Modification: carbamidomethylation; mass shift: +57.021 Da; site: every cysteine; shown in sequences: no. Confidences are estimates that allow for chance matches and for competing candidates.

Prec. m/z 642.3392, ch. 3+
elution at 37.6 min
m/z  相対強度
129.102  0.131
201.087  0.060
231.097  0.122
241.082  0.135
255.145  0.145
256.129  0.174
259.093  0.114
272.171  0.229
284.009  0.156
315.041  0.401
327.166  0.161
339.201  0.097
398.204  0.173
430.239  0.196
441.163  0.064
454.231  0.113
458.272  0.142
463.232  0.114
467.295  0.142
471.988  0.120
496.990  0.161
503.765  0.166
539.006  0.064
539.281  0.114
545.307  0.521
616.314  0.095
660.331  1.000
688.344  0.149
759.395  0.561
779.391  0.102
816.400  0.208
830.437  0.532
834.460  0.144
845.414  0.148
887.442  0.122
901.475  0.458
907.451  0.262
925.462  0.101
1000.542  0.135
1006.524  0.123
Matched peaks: y(2)+ +PR (272.171) | y(4)+ +SV (458.272) | y(5)+ +S (545.307) | y(6)+ +D (660.331) | y(7)+ +V (759.395) | y(8)+ +A (830.437) | y(9)+ +A (901.475) | y(10)+ +V (1000.542) | b(2)+ +EE (259.093) | b(8)+ (925.462) | b(8)++ (463.232) | y(2)-NH3+ (255.145) | b(2)-H2O+ (241.082) | b(4)-H2O+ (441.163) | b(7)-H2O+ (779.391) | b(8)-H2O+ (907.451) | b(8)-H2O++ (454.231) | b(9)-H2O+ (1006.524) | b(9)-H2O++ (503.765) | b(10)-H2O++ (539.281) | a(2)+ (231.097) | internal EA (201.087) | internal PLQ (339.201) | internal KPLQ (467.295)
Candidate sequences:
* EEAEKPLQVAAVDSSVPR (0.99)
PTMs: none; Formula: C82H137N23O30; Precursor error: +2.9 ppm; Matched intensity: 68%; From protein: Myeloid differentiation primary response protein MyD88 (MYD88, Q99836); Protein's organism: Homo sapiens

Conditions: The origin of the sample is Homo sapiens. Which fragmentation method? HCD.